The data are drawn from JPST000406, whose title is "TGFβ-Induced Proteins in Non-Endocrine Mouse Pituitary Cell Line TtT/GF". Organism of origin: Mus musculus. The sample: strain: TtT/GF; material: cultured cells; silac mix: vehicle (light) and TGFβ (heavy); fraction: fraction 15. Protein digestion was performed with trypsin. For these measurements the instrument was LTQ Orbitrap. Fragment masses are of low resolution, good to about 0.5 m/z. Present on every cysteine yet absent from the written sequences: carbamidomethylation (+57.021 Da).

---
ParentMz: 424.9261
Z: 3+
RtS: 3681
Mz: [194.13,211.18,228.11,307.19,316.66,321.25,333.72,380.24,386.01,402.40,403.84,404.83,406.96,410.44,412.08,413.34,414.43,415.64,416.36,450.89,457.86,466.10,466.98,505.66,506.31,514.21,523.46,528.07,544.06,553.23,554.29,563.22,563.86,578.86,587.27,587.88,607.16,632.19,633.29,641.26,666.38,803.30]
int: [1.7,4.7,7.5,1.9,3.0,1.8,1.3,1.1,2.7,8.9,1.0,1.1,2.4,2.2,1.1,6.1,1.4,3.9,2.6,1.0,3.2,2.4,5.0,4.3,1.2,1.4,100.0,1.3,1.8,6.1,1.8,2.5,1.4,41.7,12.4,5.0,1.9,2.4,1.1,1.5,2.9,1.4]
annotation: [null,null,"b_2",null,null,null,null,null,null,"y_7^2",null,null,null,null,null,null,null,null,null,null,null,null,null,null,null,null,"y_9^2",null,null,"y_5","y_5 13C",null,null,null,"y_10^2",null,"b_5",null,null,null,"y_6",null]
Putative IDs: {"VQIEHISSLIK(+6)": "almost certain, 99%"}
Modifications: a heavy SILAC label on K11
Elemental formula: C51[13C]6H99N15O17
Theoretical neutral mass: 1271.7545 Da
Cleavages seen: 5 of 10
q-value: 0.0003
From protein: 26S proteasome non-ATPase regulatory subunit 11 (Psmd11, Q8BG32)
Residues: 345-355
Observed mass: 1271.756 Da
Residues whose order the peaks leave open: I3-E4, S7-K11